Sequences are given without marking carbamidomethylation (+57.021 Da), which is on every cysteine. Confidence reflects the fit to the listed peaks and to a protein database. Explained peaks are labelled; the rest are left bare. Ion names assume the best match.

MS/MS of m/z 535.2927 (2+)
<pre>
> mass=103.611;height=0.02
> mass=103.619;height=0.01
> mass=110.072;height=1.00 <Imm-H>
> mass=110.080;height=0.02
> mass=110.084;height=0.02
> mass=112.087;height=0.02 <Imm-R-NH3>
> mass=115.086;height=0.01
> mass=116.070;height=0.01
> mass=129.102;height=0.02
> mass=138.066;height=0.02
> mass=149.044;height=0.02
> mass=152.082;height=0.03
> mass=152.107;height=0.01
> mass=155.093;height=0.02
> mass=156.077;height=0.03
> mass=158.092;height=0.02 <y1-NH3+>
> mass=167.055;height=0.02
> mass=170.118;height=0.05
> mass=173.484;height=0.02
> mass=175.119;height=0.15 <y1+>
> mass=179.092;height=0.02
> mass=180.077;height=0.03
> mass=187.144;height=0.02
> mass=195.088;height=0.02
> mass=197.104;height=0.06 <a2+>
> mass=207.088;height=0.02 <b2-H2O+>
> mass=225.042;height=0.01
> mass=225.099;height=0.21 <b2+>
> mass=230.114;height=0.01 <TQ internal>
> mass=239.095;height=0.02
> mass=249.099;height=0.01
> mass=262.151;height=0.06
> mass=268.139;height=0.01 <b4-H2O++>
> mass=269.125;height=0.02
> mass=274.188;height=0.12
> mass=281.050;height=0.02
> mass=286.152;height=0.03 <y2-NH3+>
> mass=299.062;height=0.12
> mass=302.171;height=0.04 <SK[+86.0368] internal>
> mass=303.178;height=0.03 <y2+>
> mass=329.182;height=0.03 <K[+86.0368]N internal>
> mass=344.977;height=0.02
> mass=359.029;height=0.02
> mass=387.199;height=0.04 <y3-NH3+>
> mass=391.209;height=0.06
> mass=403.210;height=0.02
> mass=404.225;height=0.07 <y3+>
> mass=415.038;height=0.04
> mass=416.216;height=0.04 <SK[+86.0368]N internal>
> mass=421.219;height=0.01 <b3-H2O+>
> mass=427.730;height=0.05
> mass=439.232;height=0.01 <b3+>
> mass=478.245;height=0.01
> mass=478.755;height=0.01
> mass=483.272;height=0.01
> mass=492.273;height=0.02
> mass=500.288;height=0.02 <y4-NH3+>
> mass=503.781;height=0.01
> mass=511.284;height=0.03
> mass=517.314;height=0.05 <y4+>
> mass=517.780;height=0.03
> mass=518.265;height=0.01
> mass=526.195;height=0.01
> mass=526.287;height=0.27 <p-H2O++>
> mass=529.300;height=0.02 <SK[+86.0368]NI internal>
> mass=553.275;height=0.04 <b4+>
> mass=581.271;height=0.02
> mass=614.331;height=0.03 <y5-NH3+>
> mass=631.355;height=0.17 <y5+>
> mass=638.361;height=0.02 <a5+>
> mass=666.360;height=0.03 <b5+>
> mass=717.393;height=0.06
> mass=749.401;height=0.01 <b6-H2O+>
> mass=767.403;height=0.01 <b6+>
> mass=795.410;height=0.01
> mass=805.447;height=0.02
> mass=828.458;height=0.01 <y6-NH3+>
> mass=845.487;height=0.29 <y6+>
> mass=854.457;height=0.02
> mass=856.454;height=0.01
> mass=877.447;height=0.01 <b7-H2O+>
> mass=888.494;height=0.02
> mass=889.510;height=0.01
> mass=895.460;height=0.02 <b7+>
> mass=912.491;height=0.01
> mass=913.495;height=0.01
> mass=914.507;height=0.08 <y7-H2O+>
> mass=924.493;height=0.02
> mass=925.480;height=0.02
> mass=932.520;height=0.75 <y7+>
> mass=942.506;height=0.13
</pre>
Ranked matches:
1) HSK[+86.0368]NITQR, 0.90
Modified residues: hydroxyisobutyrylation on K3 | Precursor mass error: +3.0 ppm | Share of listed intensity explained: 70% | Cleavages seen: 7 of 7 | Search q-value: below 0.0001 | Neutral mass: 1068.571 Da | Stretches of unproven order: none

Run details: The sample comes from Mus musculus. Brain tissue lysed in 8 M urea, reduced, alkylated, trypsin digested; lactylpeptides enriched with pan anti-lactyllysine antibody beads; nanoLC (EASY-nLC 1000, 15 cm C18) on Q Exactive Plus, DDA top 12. The peptides come from proteins digested with trypsin. Mass spectrometer: Q Exactive Plus. Fragmentation method: HCD.